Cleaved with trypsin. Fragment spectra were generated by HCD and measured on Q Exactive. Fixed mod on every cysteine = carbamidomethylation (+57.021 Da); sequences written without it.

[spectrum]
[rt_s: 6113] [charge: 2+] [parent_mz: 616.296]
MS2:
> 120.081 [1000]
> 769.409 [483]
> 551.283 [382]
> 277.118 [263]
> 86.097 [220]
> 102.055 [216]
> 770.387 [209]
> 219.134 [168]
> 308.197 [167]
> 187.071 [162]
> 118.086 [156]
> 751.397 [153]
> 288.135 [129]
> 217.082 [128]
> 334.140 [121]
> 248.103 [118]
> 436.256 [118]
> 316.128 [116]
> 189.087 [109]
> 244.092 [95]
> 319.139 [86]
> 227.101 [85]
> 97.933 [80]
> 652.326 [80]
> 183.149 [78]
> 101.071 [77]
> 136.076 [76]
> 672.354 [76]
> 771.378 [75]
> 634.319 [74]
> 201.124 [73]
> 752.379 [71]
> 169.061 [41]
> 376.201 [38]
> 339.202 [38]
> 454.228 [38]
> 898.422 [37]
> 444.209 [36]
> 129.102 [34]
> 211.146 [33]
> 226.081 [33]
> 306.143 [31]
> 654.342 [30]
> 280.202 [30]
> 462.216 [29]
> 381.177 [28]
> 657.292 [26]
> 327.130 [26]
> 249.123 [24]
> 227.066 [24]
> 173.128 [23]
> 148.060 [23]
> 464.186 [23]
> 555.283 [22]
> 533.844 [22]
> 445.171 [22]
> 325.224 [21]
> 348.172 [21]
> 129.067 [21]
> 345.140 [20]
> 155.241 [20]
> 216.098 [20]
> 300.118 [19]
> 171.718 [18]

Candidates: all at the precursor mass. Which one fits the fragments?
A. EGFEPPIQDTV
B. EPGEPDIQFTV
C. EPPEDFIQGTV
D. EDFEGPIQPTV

Pick A, EGFEPPIQDTV. For the b and y ions, the match counts are 10 for A, 3 for B, 3 for C and 2 for D.

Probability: 99%
Labelled peaks:
mz,ion
86.097,imm(L/I)
101.071,imm(Q)
102.055,a1
118.086,y1
120.081,imm(F)
169.061,b2-H2O
183.149,int. PI-CO
187.071,b2
189.087,int. DT-CO
201.124,y2-H2O
211.146,int. PI
216.098,int. QD-CO
217.082,int. DT
219.134,y2
227.101,int. EP
244.092,int. QD
249.123,int. FE-CO
277.118,int. FE
306.143,a3
308.197,int. PPI
316.128,b3-H2O
327.130,int. QDT-H2O
334.140,b3
339.202,int. PIQ
345.140,int. QDT
436.256,int. PPIQ
444.209,y4-H2O
445.171,b4-H2O
454.228,int. PIQD
462.216,y4
551.283,int. PPIQD
652.326,int. PPIQDT
654.342,y6-H2O
657.292,b6
672.354,y6
751.397,y7-H2O
752.379,y7-NH3
769.409,y7
770.387,b7
898.422,b8